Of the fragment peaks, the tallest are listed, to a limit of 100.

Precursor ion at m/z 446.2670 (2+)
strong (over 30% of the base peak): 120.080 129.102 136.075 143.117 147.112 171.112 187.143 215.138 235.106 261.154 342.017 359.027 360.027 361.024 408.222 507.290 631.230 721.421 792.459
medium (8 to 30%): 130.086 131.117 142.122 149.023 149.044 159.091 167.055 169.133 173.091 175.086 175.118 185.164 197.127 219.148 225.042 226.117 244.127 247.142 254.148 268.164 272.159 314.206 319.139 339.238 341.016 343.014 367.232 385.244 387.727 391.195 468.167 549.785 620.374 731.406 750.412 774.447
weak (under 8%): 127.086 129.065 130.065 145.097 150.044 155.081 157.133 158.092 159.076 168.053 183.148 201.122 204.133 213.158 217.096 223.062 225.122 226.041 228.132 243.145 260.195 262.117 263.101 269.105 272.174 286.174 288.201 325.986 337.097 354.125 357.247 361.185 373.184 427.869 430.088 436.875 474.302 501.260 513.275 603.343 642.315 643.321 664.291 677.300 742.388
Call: VATLVFNK (confidence 99%)
Modifications: none; Elemental formula: C42H70N10O11; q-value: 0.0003; Source protein: Titin (Ttn, A2ASS6); Residues: 7021-7028; Organism: Mus musculus; Termini: one end was not made by the enzyme
Matched peaks: 120.080 Imm-F; 129.102 y1-H2O; 130.086 y1-NH3; 143.117 a2; 147.112 y1; 171.112 b2; 243.145 y2-H2O; 244.127 y2-NH3; 254.148 y4++; 261.154 y2; 268.164 int. ATL-H2O; 272.159 b3; 286.174 int. ATL; 314.206 int. TLV; 357.247 a4; 361.185 int. VFN; 367.232 b4-H2O; 385.244 b4; 387.727 y7-H2O++; 391.195 y3-NH3; 408.222 y3; 507.290 y4; 603.343 y5-NH3; 620.374 y5; 721.421 y6; 774.447 y7-H2O; 792.459 y7

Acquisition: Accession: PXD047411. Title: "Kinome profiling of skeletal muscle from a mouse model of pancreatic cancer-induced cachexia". Organism of origin: Mus musculus. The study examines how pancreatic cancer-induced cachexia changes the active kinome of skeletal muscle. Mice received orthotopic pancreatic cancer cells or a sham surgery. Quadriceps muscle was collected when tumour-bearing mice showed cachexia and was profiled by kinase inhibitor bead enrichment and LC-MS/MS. Sample details: strain: C57BL/6J; material: quadriceps muscle; extract: multiplexed kinase inhibitor bead enrichment. enzyme=trypsin. MS instrument: Q Exactive HF | fragmentation: HCD.